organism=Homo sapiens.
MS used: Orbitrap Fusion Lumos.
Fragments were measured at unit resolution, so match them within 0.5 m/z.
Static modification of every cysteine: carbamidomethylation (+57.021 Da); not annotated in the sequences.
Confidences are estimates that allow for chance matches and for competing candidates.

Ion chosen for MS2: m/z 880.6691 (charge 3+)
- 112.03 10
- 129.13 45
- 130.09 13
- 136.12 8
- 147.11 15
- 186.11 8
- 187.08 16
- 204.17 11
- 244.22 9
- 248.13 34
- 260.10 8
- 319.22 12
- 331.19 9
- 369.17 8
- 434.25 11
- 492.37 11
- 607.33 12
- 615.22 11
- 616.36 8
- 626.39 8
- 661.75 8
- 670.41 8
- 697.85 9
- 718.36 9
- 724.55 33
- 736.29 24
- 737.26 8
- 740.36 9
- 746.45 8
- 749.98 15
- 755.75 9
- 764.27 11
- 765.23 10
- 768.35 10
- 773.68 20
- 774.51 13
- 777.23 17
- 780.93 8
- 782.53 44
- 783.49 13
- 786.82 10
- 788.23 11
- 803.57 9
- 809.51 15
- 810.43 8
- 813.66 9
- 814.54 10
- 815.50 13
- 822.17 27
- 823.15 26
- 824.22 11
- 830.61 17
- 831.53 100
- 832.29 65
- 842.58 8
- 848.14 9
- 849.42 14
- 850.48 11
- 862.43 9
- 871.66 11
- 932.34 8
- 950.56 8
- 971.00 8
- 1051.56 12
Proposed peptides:
* KSDGVKES(+79.97)S(+79.97)ES(+79.97)TNTTIEDEDTK (0.20)
* KSDGVKESS(+79.97)ES(+79.97)T(+79.97)NTTIEDEDTK (0.20)
* KSDGVKES(+79.97)SES(+79.97)T(+79.97)NTTIEDEDTK (0.10)
* KSDGVKES(+79.97)S(+79.97)EST(+79.97)NTTIEDEDTK (0.10)
Too few site-determining ions to place the modification firmly.
Observed mass: 2638.985 Da
Assigned peaks (top candidate):
- 112.03 10 [?]
- 129.13 45 [y1-H2O]
- 130.09 13 [?]
- 136.12 8 [?]
- 147.11 15 [y1]
- 186.11 8 [?]
- 187.08 16 [?]
- 204.17 11 [?]
- 244.22 9 [b5^2]
- 248.13 34 [y2]
- 260.10 8 [?]
- 319.22 12 [?]
- 331.19 9 [b3]
- 369.17 8 [?]
- 434.25 11 [?]
- 492.37 11 [y4]
- 607.33 12 [y5]
- 615.22 11 [b6]
- 616.36 8 [?]
- 626.39 8 [?]
- 661.75 8 [?]
- 670.41 8 [?]
- 697.85 9 [?]
- 718.36 9 [?]
- 724.55 33 [?]
- 736.29 24 [y6]
- 737.26 8 [y6 M+1]
- 740.36 9 [?]
- 746.45 8 [b13-H3PO4^2]
- 749.98 15 [?]
- 755.75 9 [?]
- 764.27 11 [?]
- 765.23 10 [?]
- 768.35 10 [?]
- 773.68 20 [?]
- 774.51 13 [?]
- 777.23 17 [?]
- 780.93 8 [?]
- 782.53 44 [?]
- 783.49 13 [?]
- 786.82 10 [?]
- 788.23 11 [?]
- 803.57 9 [?]
- 809.51 15 [?]
- 810.43 8 [?]
- 813.66 9 [?]
- 814.54 10 [?]
- 815.50 13 [?]
- 822.17 27 [?]
- 823.15 26 [?]
- 824.22 11 [?]
- 830.61 17 [?]
- 831.53 100 [?]
- 832.29 65 [?]
- 842.58 8 [?]
- 848.14 9 [prec-H3PO4^3]
- 849.42 14 [y7]
- 850.48 11 [?]
- 862.43 9 [?]
- 871.66 11 [?]
- 932.34 8 [y8-H2O]
- 950.56 8 [y8]
- 971.00 8 [?]
- 1051.56 12 [y9]